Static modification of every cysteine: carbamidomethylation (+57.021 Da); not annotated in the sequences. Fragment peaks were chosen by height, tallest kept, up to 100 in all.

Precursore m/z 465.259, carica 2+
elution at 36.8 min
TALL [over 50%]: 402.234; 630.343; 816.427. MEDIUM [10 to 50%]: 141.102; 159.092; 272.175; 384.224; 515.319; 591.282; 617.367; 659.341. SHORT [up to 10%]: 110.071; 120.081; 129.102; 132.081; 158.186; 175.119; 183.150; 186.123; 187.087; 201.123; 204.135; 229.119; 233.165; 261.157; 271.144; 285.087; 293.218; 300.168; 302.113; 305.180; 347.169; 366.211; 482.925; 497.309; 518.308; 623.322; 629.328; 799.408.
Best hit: IWDLPTGK
Estimated probability: 99%
Monoisotopic mass: 928.5018 Da
Matched intensity: 70%
Backbone bonds with an ion: 6 of 7
Marked peaks: y1-H2O 129.102, imm. W 159.092, y2-H2O 186.123, int(DL-CO) 201.123, y2 204.135, int(DL) 229.119, a2 272.175, b2 300.168, int(WD) 302.113, y3 305.180, y4-H2O 384.224, y4 402.234, y5-H2O 497.309, y5 515.319, y6 630.343, y7-NH3 799.408, y7 816.427

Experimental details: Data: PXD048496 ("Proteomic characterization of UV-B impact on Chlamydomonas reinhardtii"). Origin (species): Chlamydomonas reinhardtii. Digestion protease: trypsin. Spectra from Q Exactive HF.